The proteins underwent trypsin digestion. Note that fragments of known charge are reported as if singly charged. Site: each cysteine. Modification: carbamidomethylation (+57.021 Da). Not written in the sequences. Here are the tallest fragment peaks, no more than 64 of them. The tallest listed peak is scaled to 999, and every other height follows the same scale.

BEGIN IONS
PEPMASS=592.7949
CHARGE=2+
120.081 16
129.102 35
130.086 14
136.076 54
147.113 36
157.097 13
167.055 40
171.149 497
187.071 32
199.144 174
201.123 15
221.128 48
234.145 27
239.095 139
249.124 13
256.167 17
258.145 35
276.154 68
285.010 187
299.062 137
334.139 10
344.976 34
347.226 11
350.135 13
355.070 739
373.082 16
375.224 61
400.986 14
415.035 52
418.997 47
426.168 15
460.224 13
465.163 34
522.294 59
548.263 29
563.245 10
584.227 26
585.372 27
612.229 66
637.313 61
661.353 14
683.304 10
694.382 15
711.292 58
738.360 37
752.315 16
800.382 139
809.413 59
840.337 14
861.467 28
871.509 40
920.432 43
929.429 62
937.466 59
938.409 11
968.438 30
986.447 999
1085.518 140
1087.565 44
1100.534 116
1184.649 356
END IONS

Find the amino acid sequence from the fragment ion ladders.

The neutral mass of the precursor (m/z 592.7949, 2+) is 1183.575 Da.

y fragments, read from the C-terminus, starting with one water and one proton (19.018):
y1 147.113: +128.095 = K
y2 276.154: +129.041 = E
y3 375.224: +99.070 = V
y4 522.294: +147.070 = F
y5 637.313: +115.019 = D
y6 800.382: +163.069 = Y
y7 929.429: +129.047 = E
y8 986.447: +57.018 = G
y9 1085.518: +99.071 = V
What remains between the final y ion and the whole peptide (MH+)? 99.06 = V

The b ladder begins at 1.007 (a proton) and is read from the N-terminus:
b2 199.144: +198.137 = maybe V + V
b3 256.167: +57.023 = G
b5 548.263: +292.096 = possibly E + Y

Matched to VVGEYDFVEK, 1183.576 Da calc.

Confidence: confident, 99%
Peak identities:
immonium F: 120.081
y1-H2O: 129.102
y1-NH3: 130.086
immonium Y: 136.076
y1: 147.113
int(VG): 157.097
a2: 171.149
int(GE): 187.071
b2: 199.144
b3: 256.167
y2-H2O: 258.145
y2: 276.154
int(GEY): 350.135
y3: 375.224
int(YDF): 426.168
int(GEYD): 465.163
y4: 522.294
b5: 548.263
y5: 637.313
y6: 800.382
y7: 929.429
y8-H2O: 968.438
y8: 986.447
y9: 1085.518